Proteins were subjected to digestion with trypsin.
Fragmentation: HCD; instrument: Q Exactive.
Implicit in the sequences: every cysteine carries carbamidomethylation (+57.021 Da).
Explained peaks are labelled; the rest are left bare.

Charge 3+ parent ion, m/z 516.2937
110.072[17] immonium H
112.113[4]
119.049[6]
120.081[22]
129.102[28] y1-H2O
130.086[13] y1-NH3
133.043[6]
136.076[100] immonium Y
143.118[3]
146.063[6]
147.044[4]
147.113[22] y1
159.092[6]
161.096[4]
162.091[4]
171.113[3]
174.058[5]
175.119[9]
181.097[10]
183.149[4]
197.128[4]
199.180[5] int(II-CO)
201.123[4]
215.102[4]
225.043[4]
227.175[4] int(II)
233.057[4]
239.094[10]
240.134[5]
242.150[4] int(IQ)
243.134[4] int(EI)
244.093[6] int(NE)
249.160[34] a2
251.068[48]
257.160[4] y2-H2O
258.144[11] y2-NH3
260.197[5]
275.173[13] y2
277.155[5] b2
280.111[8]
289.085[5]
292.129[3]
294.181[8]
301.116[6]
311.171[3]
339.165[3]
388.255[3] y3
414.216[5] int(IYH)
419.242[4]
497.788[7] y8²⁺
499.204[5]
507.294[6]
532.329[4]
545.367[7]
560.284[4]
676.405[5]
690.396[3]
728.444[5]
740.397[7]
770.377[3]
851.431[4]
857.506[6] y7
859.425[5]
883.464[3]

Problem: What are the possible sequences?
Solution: YIIYHNEILIQK (0.99)

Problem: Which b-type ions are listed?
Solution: b2.